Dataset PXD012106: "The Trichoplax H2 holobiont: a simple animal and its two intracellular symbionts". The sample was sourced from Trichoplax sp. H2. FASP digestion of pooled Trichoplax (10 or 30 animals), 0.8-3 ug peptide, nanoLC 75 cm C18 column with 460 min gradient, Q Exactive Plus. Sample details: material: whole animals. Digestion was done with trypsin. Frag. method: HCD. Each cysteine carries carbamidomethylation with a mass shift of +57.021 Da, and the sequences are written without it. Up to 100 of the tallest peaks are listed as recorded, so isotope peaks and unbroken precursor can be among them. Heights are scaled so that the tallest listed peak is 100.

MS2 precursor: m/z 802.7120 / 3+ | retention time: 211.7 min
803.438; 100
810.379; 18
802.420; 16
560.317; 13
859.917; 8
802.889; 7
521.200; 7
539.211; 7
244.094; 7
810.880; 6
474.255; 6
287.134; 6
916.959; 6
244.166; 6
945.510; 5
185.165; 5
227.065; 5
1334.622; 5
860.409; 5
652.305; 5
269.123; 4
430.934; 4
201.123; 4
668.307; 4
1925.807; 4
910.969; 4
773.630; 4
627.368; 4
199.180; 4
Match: EDQTTLVGDIGCGDGGATVHYLK
Certainty: low, 60%
Other contenders: n/a
Measured neutral mass: 2405.114 Da
Labelled peaks: y4+ at 560.317 | y9+ at 945.510 | y13+ at 1334.622 | y16++ at 810.379 | y17++ at 859.917 | b2-H2O+ at 227.065 | int. GGAT at 287.134 | y16++ isotope at 810.880